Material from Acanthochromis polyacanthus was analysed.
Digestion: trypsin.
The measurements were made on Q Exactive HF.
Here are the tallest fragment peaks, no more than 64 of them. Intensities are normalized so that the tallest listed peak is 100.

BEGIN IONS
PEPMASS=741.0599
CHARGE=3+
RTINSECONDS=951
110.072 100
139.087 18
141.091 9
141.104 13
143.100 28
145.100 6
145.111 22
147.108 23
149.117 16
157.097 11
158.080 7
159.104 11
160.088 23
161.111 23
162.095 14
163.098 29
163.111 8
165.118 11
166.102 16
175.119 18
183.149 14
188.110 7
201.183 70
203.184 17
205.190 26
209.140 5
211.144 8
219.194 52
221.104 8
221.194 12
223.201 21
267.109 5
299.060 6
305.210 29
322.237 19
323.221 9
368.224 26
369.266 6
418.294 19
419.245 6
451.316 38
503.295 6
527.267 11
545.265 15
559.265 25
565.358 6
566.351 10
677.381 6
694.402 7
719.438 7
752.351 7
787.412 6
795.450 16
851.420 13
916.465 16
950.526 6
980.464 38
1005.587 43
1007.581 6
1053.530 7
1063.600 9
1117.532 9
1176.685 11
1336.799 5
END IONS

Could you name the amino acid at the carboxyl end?
Lysine, i.e. K.

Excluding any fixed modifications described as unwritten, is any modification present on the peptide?
Yes, it has an iTRAQ 8-plex tag on the N-terminus, oxidation on M2 and an iTRAQ 8-plex tag on K14.

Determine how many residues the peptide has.
14 amino acid residues.

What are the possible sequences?
(+304.21)-NM(+15.99)EGVEHVPLTQDK(+304.21)
Confidence in the match: secure, 99%

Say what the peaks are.
ion	m/z
y1+	451.316
y2+	566.351
y3+	694.402
y4+	795.450
y6+	1005.587
y6++	503.295
b4+	752.351
b5+	851.420
b6+	980.464
b7+	1117.532
b7++	559.265
y3-NH3+	677.381
b6-CH4SO+	916.465
b7-CH4SO+	1053.530
imm H	110.072
cleaved tag	305.210

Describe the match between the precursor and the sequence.
Theoretical m/z 741.0629; mass error -4.1 ppm.

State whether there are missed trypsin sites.
Zero missed sites.

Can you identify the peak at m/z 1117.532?
You are looking at b7+ at m/z 1117.532, which corresponds to the first 7 residues (NMEGVEH), charge 1+.

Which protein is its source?
Proteasome subunit beta (A0A3Q1FRC7), residues 181 to 194.